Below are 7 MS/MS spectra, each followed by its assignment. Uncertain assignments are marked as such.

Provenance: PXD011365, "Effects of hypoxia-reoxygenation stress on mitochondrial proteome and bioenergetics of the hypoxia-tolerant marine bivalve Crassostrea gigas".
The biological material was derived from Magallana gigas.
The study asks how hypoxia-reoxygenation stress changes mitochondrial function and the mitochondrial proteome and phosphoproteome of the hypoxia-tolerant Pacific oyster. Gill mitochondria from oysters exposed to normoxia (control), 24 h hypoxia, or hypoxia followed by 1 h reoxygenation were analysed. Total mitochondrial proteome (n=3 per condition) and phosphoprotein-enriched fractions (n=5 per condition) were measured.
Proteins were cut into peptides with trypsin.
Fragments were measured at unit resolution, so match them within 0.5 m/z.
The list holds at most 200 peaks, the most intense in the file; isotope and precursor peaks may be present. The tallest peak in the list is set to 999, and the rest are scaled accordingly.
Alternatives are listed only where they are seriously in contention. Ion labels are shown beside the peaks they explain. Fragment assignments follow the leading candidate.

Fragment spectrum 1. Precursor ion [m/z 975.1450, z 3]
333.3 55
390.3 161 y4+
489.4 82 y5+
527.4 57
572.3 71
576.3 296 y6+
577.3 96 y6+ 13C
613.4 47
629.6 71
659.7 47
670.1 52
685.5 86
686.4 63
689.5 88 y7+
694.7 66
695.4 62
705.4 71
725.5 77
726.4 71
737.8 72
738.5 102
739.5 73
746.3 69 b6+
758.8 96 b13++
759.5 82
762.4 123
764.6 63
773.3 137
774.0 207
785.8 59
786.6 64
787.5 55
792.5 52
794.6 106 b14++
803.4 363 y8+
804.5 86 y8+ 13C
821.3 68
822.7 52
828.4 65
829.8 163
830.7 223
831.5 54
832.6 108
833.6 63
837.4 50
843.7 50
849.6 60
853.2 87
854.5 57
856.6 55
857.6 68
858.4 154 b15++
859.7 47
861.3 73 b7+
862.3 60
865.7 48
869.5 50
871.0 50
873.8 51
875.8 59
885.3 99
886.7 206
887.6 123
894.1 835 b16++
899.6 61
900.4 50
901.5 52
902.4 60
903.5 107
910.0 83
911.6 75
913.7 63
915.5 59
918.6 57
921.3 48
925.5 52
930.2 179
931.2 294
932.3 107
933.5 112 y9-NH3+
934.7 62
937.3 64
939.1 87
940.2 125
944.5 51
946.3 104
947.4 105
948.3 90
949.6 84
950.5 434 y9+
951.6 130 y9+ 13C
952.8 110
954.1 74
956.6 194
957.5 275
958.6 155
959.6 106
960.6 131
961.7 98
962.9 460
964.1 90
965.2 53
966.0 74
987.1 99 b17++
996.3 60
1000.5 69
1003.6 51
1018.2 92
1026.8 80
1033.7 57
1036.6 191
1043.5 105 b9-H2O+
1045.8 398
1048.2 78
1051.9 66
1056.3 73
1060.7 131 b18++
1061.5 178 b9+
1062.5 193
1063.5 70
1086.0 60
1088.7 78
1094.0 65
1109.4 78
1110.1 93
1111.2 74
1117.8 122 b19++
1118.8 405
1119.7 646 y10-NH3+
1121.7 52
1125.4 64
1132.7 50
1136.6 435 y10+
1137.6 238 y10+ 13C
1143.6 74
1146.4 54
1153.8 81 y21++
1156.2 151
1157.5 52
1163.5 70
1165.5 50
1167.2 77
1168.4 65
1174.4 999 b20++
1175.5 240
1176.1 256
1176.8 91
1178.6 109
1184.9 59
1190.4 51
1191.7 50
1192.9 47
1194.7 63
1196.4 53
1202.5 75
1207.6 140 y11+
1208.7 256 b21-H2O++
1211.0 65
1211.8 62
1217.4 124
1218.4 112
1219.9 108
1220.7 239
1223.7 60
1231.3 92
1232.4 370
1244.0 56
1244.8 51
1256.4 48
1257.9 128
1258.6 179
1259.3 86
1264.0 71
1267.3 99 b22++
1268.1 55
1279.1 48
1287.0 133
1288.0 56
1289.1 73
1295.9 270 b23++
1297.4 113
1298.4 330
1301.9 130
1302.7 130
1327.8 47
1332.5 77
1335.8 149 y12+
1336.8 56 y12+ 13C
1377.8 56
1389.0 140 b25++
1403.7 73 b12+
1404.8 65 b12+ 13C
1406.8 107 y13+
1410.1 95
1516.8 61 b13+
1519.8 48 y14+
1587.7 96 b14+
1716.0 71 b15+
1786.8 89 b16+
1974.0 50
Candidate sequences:
* MQEIDEDSILTQLAQAWFNLSVGGEK picked at isotope +1: 99%
Theoretical neutral mass: 2921.4117 Da | Matched intensity: 34% | Observed mass: 2922.413 Da (M+1 peak)

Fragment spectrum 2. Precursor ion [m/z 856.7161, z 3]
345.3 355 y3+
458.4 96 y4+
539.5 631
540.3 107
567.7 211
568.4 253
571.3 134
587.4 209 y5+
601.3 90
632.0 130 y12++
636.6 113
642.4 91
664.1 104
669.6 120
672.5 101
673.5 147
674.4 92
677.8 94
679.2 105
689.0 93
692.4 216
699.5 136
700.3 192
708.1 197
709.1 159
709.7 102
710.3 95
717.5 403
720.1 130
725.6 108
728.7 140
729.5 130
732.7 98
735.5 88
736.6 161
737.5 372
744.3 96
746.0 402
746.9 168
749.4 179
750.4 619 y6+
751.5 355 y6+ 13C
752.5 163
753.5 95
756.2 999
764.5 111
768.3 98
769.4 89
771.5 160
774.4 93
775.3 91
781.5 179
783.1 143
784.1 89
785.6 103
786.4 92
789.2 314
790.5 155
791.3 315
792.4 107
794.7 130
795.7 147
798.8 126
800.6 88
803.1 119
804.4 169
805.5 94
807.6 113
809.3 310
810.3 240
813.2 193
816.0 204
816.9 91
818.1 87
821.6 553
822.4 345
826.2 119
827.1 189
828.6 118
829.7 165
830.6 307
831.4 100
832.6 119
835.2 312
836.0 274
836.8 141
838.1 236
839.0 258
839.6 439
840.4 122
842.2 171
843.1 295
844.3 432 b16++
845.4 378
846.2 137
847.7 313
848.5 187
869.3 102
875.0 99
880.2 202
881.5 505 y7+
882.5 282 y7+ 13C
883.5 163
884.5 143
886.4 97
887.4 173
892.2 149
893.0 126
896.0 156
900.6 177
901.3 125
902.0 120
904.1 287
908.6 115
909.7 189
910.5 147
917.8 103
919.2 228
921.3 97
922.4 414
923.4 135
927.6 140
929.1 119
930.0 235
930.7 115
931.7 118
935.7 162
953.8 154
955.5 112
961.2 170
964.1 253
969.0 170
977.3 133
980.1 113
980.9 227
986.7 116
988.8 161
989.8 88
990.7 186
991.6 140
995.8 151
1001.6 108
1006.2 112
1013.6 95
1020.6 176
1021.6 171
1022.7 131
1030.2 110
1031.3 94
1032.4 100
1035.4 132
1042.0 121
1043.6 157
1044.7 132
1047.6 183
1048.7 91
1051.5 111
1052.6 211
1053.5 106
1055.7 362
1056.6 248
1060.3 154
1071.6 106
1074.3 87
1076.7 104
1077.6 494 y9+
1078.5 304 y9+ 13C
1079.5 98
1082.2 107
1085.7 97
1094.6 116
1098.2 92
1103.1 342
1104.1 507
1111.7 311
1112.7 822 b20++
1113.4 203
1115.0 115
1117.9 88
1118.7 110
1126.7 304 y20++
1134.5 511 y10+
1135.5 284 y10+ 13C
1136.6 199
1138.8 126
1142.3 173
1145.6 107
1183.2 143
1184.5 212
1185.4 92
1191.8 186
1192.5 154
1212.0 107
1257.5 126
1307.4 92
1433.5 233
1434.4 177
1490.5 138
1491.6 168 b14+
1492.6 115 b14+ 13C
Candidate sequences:
* ANMFNMTHEDN[Deamidated]GAGPVMYEIPTK: 90%
Theoretical neutral mass: 2567.1131 Da | Matched intensity: 16% | Observed mass: 2567.126 Da

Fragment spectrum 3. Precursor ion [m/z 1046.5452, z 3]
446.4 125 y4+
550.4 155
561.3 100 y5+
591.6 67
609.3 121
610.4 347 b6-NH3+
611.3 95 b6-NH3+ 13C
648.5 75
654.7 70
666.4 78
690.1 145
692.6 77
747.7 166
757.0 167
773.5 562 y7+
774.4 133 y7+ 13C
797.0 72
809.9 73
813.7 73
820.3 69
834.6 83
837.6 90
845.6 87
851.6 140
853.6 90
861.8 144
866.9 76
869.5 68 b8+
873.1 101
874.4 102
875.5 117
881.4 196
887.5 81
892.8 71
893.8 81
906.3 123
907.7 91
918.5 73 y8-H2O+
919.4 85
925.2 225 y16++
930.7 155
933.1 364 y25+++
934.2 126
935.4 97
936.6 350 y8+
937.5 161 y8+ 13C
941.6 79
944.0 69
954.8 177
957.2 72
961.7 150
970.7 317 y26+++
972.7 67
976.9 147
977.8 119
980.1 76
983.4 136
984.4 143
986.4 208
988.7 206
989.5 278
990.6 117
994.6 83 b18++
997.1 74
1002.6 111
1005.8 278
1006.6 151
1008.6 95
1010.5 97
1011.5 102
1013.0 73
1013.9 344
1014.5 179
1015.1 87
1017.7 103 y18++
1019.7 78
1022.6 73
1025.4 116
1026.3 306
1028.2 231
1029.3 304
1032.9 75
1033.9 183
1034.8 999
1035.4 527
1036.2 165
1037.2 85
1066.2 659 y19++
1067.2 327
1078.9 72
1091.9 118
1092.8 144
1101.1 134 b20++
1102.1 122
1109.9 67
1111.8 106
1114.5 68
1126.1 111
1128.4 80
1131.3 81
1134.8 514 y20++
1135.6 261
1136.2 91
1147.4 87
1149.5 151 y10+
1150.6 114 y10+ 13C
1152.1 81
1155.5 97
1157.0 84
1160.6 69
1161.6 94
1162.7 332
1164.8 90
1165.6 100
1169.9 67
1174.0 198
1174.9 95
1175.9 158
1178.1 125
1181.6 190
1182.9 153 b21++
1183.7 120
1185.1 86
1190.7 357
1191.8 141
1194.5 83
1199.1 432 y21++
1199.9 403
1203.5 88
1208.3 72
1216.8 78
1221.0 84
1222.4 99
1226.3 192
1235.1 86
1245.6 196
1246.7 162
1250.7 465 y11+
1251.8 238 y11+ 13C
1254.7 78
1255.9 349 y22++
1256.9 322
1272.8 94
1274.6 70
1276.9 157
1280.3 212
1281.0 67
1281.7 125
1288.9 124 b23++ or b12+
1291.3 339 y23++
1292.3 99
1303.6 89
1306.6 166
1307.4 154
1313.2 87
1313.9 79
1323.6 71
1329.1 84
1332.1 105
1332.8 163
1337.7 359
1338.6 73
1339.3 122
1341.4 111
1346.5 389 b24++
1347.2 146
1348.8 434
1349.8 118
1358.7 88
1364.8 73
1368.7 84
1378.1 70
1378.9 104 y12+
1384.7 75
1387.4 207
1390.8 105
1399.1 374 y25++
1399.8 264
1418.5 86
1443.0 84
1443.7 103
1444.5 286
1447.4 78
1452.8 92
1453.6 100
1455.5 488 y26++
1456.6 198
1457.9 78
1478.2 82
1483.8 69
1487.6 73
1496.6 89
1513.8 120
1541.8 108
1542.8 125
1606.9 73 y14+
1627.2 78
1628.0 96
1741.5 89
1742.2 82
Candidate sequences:
* QVLTNAIEHPANLELDKTVNYPDDVLSK picked at isotope +1: 95%
Theoretical neutral mass: 3135.6088 Da | Matched intensity: 27% | Observed mass: 3136.614 Da (M+1 peak)

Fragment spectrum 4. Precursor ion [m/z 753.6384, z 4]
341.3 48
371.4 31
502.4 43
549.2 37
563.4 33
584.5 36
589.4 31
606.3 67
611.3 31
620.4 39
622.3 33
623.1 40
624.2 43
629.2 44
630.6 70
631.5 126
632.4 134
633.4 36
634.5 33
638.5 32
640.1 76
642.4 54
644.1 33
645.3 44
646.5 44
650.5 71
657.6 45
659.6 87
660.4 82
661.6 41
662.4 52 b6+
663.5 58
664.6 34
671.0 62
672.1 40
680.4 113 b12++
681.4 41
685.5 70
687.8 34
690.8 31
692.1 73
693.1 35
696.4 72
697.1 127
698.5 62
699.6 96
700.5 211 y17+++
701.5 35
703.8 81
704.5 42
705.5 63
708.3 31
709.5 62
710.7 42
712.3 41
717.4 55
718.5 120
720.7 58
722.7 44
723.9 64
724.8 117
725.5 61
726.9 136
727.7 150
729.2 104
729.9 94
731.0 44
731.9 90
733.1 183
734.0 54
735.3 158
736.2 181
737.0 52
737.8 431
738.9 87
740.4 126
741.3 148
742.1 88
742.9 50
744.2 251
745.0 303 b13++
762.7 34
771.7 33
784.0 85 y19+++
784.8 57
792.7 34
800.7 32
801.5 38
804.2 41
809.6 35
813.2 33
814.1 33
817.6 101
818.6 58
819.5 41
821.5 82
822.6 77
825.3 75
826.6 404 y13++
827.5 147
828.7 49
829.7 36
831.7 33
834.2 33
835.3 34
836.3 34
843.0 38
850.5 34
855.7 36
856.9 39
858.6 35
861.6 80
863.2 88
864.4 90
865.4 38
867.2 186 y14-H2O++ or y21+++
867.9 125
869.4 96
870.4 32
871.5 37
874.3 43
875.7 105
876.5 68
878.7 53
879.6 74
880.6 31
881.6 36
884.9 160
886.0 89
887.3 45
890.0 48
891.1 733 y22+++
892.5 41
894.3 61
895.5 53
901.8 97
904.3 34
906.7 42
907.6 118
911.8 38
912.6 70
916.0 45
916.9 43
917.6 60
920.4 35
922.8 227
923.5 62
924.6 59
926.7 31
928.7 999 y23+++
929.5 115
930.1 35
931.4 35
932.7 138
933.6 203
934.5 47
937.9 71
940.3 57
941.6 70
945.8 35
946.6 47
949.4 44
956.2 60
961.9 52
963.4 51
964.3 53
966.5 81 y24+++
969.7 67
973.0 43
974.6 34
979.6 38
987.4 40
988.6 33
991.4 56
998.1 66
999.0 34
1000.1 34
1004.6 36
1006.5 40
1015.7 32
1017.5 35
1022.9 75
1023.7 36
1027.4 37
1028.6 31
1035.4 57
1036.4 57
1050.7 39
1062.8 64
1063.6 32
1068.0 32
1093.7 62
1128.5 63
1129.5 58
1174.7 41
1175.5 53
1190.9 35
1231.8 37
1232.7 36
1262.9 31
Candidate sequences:
* NLIAHLYSSM[Oxidation]NVEQHQIEQEKELLK picked at isotope +1: 90%
Theoretical neutral mass: 3009.5230 Da | Matched intensity: 21% | Observed mass: 3010.524 Da (M+1 peak)

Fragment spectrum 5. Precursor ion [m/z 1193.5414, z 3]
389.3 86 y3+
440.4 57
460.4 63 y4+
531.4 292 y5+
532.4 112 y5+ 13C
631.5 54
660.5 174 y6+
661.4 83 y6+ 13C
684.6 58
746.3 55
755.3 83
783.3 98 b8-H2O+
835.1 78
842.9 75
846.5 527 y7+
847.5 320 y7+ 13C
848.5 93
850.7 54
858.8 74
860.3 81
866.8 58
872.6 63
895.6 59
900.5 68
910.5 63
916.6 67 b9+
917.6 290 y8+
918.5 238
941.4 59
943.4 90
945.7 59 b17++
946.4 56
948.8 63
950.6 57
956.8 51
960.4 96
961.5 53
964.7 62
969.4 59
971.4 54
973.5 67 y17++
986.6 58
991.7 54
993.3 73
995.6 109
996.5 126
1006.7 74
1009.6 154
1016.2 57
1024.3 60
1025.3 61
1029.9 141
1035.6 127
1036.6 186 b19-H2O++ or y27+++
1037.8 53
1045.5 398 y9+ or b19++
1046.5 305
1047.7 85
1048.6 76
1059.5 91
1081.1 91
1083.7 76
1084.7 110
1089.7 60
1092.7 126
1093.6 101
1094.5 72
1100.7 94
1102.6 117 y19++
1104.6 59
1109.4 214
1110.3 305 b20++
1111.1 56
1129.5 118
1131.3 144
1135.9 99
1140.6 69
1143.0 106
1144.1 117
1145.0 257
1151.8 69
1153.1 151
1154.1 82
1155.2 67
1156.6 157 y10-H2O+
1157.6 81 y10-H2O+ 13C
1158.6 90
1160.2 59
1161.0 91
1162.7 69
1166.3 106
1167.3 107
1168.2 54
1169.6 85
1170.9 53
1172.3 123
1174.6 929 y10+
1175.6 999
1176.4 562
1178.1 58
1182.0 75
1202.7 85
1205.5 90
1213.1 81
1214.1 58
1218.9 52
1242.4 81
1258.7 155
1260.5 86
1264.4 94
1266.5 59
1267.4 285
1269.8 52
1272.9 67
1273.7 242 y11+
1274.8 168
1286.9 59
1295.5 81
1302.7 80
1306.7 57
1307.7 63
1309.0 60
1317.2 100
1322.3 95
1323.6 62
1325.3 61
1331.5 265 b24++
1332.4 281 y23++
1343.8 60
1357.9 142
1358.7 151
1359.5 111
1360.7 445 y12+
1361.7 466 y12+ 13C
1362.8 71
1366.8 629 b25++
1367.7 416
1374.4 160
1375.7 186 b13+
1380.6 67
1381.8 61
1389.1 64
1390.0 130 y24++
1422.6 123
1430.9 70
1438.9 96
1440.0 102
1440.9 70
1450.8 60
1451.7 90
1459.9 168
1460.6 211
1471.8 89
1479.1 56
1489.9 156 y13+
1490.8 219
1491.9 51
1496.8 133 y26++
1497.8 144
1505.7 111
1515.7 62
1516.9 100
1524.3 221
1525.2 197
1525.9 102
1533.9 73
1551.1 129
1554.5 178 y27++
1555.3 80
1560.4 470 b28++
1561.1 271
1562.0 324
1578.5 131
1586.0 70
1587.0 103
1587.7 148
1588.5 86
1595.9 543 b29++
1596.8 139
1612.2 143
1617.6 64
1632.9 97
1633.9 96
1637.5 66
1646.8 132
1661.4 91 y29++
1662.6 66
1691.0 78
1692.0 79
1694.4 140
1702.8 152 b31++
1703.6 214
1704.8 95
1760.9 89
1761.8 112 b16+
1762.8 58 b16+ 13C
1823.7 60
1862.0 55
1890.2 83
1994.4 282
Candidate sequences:
* AVSVDDDVDN[Deamidated]SEKEEQQEAESVEQAWEAATLR: 75%
* AVSVDDDVDNSEKEEQ[Deamidated]QEAESVEQAWEAATLR: 15%
Positional isomers that this scan does not fully resolve.
Observed mass: 3577.602 Da

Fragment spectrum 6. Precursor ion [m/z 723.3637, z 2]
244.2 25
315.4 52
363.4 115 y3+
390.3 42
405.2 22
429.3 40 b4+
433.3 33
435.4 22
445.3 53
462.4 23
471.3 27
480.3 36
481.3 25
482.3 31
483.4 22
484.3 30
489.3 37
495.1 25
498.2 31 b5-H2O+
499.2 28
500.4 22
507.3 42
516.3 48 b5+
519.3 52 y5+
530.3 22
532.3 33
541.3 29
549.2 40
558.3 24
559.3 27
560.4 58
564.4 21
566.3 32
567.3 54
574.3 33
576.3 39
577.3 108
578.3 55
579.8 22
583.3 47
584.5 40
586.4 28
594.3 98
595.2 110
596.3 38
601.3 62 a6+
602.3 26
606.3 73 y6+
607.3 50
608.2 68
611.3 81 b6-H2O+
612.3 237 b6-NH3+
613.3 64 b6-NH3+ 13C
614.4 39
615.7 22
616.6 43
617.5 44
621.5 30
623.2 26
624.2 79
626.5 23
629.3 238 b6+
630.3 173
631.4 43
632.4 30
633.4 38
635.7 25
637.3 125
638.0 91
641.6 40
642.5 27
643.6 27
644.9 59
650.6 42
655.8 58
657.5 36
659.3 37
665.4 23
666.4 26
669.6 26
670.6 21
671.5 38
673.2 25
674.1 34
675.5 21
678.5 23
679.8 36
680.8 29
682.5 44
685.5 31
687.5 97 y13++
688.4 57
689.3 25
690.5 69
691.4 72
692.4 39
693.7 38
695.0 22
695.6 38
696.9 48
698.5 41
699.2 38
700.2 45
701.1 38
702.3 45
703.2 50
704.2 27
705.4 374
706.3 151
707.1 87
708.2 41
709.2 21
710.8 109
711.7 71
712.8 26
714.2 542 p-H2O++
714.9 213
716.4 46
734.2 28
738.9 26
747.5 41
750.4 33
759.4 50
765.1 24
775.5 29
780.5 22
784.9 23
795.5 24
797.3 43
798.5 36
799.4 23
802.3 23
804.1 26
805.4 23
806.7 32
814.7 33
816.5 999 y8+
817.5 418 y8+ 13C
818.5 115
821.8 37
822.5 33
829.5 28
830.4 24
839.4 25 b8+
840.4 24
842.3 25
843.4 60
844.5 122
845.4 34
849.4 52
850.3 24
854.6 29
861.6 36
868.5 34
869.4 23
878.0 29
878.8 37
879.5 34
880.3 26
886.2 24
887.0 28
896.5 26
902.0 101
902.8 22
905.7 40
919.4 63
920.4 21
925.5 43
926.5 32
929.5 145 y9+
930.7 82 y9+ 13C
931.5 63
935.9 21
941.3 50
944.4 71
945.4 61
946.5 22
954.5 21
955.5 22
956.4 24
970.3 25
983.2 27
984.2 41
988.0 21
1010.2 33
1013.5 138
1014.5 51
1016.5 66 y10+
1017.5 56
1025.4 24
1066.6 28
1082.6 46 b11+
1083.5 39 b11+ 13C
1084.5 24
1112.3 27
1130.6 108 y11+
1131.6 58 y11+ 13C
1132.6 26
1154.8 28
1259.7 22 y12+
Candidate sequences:
* ANENSLPLSGVSEK picked at isotope +1: 90%
Theoretical neutral mass: 1443.7205 Da | Matched intensity: 32% | Observed mass: 1444.713 Da (M+1 peak)

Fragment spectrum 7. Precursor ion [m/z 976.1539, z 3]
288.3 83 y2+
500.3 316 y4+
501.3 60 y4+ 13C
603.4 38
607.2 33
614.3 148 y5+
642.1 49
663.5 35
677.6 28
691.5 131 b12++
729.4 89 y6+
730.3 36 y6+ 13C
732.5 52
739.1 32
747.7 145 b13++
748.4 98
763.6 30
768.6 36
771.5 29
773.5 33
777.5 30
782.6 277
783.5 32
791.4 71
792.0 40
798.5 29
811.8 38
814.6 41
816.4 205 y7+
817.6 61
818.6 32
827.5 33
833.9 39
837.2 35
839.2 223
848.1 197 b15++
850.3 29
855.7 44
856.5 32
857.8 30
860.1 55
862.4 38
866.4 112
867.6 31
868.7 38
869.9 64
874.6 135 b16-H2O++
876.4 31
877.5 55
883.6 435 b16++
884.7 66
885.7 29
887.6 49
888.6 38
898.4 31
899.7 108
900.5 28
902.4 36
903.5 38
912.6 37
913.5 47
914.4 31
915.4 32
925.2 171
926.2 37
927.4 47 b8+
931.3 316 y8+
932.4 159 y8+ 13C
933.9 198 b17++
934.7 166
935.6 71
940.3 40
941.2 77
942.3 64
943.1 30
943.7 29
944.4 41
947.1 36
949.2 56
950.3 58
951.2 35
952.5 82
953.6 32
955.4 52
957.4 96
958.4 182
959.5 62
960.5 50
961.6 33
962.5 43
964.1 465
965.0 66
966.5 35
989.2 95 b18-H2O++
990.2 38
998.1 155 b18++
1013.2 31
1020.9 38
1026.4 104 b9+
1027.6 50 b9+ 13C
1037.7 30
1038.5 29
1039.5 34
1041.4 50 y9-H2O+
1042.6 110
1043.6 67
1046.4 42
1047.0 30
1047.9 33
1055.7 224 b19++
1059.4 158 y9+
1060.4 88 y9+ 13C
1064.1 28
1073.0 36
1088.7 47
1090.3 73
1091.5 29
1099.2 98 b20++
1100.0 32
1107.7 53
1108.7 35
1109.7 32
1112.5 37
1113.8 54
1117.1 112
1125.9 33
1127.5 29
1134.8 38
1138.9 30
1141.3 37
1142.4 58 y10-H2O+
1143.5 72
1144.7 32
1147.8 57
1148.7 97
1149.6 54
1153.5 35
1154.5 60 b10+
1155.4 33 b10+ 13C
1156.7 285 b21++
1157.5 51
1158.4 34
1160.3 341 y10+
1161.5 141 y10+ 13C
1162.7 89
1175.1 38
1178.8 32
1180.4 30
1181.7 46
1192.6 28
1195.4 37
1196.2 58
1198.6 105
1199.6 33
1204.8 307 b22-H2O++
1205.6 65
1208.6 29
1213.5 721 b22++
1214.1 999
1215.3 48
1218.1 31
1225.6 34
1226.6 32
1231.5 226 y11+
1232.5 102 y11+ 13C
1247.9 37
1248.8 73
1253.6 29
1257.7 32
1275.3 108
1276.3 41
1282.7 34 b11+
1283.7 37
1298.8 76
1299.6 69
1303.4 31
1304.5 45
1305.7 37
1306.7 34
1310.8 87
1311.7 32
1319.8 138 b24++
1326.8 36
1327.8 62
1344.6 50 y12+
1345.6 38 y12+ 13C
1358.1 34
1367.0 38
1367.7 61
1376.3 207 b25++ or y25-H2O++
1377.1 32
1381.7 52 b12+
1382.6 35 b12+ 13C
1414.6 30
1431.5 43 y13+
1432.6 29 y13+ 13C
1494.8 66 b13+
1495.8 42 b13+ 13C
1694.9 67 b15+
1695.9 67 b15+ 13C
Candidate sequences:
* RPTDTQDLVQQVLSLATQDSDNPDLR picked at isotope +1: 90%
Theoretical neutral mass: 2924.4476 Da | Matched intensity: 43% | Observed mass: 2925.440 Da (M+1 peak)